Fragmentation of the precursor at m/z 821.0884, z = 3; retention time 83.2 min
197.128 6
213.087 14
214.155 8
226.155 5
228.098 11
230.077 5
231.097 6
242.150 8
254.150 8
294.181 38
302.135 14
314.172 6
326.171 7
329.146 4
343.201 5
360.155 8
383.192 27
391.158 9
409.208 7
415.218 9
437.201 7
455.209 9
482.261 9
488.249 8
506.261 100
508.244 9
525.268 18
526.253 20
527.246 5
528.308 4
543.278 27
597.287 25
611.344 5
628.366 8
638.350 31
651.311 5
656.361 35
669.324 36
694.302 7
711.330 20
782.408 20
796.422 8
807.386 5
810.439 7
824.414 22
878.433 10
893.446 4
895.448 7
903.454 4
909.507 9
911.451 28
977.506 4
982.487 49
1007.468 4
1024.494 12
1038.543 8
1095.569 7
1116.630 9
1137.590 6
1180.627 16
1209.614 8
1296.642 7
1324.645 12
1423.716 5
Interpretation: QLTEAIPGVEVDNLAELYPDFK
Confidence: 0.99
Molecular formula: C112H173N25O37
Error: +0.4 ppm
Matched intensity: 77%
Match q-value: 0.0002
Protein's organism: Segatella baroniae
Order not shown by the fragments: Q1-L2, E4-A5, P7-G8, F21-K22
Peak annotations: {"internal-PD": 213.087, "a2": 214.155, "internal-DN": 230.077, "internal-TE": 231.097, "b2": 242.150, "internal-PGV": 254.150, "y2": 294.181, "internal-TEA": 302.135, "internal-EAI": 314.172, "b3-NH3": 326.171, "internal-VDN": 329.146, "b3": 343.201, "internal-PDF": 360.155, "y6-NH3^2": 383.192, "y3": 409.208, "internal-LTEA": 415.218, "b4-NH3": 455.209, "internal-PGVEV": 482.261, "y4-H2O": 488.249, "y4": 506.261, "b5-H2O": 525.268, "b5-NH3": 526.253, "b5": 543.278, "internal-PGVEVD": 597.287, "a6": 628.366, "b6-H2O": 638.350, "y5-H2O": 651.311, "b6": 656.361, "y5": 669.324, "y6": 782.408, "b8": 810.439, "y7-H2O": 893.446, "y16^2": 903.454, "b9": 909.507, "y7": 911.451, "y8": 982.487, "b10": 1038.543, "y9": 1095.569, "y10": 1209.614, "y11": 1324.645, "y12": 1423.716}

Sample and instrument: Derived from Segatella baroniae B14. The sample: strain: B14; material: cells; medium: M2-B. The digesting enzyme was trypsin. Acquisition: HCD on Q Exactive HF.